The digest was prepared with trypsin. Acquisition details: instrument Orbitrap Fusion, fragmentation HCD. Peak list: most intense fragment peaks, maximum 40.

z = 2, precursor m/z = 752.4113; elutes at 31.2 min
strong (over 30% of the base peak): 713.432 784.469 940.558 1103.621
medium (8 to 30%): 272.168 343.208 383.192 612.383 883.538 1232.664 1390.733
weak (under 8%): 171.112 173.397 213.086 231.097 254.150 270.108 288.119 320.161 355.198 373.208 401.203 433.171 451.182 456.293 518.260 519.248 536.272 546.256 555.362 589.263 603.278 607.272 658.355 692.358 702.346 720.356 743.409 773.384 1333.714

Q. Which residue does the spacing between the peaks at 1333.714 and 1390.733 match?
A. The two peaks differ by 57.019; this matches glycine (G), residue mass 57.021.

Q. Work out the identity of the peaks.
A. 171.112 -> b2, 213.086 -> internal TE-H2O, 231.097 -> internal TE, 254.150 -> b3-H2O, 270.108 -> internal GTE-H2O, 272.168 -> y2, 288.119 -> internal GTE, 320.161 -> internal YGV, 343.208 -> y3, 373.208 -> a4, 383.192 -> b4-H2O, 401.203 -> b4, 451.182 -> internal GTEY, 456.293 -> y4, 546.256 -> b5-H2O, 555.362 -> y5, 603.278 -> b6-H2O, 612.383 -> y6, 658.355 -> y13-H2O²⁺, 692.358 -> a7, 702.346 -> b7-H2O, 713.432 -> y7, 720.356 -> b7, 743.409 -> prec-H2O²⁺, 773.384 -> b8-H2O, 784.469 -> y8, 883.538 -> y9, 940.558 -> y10, 1103.621 -> y11, 1333.714 -> y13, 1390.733 -> y14

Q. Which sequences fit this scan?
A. IGTEYGVATGVLAPR
Assignment confidence: 99%